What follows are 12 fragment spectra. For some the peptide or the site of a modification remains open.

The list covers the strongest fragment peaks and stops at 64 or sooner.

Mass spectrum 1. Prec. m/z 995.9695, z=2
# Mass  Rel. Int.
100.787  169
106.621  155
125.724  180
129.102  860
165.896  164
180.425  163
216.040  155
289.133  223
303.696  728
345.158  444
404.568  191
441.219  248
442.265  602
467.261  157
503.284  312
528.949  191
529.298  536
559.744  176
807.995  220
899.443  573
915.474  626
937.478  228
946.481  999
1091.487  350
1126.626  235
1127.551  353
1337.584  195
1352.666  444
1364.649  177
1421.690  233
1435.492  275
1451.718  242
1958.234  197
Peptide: unidentified

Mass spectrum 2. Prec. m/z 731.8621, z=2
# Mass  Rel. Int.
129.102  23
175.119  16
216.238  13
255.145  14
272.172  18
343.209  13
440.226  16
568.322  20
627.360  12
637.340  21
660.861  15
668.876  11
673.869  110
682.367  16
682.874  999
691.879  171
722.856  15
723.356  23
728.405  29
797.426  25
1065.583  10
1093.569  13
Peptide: no reliable match

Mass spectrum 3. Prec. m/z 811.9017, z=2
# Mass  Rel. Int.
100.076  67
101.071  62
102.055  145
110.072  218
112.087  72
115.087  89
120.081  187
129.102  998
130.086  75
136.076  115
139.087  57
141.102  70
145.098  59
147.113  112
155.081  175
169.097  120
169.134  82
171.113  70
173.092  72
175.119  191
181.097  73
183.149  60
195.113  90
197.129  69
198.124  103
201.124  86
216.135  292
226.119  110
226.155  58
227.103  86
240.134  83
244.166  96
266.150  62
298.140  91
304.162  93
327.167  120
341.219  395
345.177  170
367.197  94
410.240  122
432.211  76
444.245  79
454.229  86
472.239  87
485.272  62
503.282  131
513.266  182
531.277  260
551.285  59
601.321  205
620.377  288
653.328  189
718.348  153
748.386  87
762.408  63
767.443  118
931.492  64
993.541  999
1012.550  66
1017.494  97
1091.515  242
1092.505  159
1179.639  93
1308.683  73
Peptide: not identified

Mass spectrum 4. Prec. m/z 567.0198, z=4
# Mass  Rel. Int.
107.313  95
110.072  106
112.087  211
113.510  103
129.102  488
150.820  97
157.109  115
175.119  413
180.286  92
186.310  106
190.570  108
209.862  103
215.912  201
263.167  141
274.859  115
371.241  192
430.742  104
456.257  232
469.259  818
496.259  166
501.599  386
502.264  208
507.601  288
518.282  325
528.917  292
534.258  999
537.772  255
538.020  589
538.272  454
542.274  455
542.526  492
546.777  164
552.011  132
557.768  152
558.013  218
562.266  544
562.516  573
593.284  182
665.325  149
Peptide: unidentified

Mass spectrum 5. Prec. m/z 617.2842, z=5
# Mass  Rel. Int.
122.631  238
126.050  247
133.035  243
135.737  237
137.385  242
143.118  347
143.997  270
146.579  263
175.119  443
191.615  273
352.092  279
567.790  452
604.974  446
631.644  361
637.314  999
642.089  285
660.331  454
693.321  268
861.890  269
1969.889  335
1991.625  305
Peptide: unassigned

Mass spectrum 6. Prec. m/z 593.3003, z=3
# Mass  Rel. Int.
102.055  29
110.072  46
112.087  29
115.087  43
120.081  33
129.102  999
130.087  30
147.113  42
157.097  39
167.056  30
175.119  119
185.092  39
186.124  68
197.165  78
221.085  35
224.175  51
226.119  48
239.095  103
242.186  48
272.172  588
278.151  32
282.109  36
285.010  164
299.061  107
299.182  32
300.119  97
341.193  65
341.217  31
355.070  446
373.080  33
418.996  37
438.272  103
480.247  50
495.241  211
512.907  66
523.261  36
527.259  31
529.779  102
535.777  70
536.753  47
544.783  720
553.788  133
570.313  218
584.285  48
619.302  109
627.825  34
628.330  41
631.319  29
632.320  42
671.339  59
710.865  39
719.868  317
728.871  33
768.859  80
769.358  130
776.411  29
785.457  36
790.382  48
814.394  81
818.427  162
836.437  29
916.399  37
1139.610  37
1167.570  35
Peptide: KLPSDPQESTKKS(ph)PR (high, 95%)
Modified residues: phosphorylation on S13 | Precursor mass error: +1.1 ppm | Matched intensity: 33% | Stretches of unproven order: K1-L2, P3-D5, P6-S13
Annotated peaks: y2 272.172; y13-H3PO4^2+ 719.868; y10-H3PO4^2+ 570.313; y13^2+ M+1 769.358; y1 175.119; y10^2+ 619.302; PSD internal 300.119; y13^2+ 768.859; y13^3+ 512.907; y3-H3PO4 341.193; y12-H3PO4^2+ 671.339; b2-H2O 224.175; b2 242.186; y11-H3PO4^2+ M+1 628.330; y10-H3PO4 1139.610; PSD-H2O internal 282.109; y7-H3PO4 785.457; y11-H3PO4^2+ 627.825; y14-H3PO4^2+ 776.411; R-NH3 immonium 112.087; E immonium 102.055

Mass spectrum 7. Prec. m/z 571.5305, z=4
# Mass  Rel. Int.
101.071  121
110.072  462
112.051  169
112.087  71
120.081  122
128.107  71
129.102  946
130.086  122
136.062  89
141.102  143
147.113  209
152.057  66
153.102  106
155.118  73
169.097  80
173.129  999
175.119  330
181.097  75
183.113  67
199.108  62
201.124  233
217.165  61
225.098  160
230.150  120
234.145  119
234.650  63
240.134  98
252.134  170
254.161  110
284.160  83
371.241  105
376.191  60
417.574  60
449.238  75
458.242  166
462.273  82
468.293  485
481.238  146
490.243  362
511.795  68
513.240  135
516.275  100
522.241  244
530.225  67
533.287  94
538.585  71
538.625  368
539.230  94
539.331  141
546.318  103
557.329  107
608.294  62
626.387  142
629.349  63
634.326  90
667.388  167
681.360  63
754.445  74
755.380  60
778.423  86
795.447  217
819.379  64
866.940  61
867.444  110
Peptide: unknown

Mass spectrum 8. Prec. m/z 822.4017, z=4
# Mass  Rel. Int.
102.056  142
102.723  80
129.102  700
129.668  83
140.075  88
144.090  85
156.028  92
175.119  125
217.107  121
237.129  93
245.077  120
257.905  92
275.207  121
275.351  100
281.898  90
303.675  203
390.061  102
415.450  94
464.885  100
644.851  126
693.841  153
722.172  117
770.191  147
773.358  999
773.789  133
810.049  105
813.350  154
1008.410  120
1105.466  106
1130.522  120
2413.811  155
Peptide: unidentified

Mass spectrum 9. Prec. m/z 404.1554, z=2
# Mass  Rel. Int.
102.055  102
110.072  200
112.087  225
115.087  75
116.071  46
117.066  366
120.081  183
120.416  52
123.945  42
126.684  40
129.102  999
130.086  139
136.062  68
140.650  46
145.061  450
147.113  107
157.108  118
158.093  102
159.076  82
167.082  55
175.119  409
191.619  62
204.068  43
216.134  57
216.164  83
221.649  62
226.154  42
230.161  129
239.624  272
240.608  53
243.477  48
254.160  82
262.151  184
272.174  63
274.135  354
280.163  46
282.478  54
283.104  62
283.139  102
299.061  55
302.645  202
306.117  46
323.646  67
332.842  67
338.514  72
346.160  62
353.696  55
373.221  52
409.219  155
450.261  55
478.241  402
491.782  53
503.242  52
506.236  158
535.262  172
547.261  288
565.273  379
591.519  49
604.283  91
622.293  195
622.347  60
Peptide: SGSS(ph)FSR (very high, 98%)
Modified residues: phosphorylation on S4 | Precursor mass error: +0.3 ppm | Matched intensity: 42% | Stretches of unproven order: S1-G2, S3-S4
Annotated peaks: b2 145.061; y1 175.119; y4-H3PO4 478.241; y5-H3PO4 565.273; a2 117.066; y4-H3PO4^2+ 239.624; R-NH3 immonium 112.087; y6-H3PO4 622.293; y2 262.151; F immonium 120.081; y3 409.219; y1-H2O 157.108; y1-NH3 158.093; y5-H3PO4^2+ 283.139

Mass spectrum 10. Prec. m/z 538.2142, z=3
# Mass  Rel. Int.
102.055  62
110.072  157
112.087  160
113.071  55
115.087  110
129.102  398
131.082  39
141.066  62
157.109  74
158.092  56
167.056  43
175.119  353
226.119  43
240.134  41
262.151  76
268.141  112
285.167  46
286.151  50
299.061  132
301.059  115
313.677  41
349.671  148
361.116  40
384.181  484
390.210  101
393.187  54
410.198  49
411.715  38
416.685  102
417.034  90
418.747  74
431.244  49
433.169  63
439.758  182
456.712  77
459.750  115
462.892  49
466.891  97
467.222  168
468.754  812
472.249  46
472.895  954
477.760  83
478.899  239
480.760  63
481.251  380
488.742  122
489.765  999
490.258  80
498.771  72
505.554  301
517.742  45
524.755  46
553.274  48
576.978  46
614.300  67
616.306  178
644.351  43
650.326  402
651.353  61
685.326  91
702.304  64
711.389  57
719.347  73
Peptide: S(ph)GSRGRDS(ph)PYQSR (low, 50%) or SGS(ph)RGRDS(ph)PYQSR (low, 45%)
Annotated peaks (top candidate): y5 650.326; y1 175.119; p-H3PO4^3+ 505.554; R-NH3 immonium 112.087; b7-H3PO4^2+ 349.671; y3 390.210; y2 262.151; y1-H2O 157.109; y6-H3PO4 719.347; b8-H3PO4^2+ 433.169; y1-NH3 158.092; y4 553.274

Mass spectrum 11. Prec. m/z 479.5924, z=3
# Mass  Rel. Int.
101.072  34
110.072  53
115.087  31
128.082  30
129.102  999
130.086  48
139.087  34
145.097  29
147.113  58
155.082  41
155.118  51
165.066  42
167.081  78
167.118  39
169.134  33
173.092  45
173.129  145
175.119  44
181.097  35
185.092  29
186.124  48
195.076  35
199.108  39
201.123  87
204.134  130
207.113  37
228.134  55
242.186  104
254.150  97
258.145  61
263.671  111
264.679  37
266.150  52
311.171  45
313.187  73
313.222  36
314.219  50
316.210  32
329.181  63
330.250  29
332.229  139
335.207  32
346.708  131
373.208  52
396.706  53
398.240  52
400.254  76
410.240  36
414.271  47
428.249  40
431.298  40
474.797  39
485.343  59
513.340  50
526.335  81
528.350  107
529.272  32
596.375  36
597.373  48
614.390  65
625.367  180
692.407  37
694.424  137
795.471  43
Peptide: not identified

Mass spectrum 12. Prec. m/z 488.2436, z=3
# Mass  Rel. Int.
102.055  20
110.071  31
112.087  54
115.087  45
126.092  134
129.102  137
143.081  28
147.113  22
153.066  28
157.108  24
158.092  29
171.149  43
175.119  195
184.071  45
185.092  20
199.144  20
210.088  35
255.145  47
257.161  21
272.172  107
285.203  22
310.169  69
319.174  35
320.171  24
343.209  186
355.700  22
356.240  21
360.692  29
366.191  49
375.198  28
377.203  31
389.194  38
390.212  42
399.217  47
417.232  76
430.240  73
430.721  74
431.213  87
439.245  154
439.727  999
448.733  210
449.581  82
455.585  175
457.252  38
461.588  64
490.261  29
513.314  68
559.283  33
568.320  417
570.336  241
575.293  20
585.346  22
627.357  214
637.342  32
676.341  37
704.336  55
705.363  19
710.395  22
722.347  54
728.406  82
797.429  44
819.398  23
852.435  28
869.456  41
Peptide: no peptide assigned

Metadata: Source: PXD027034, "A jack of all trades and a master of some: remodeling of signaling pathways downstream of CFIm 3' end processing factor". The sample material stems from Homo sapiens. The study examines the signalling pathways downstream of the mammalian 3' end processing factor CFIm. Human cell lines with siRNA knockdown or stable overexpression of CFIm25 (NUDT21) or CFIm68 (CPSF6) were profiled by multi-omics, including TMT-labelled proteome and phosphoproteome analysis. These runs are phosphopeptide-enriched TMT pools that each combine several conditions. Acquisition instrument: Q Exactive HF.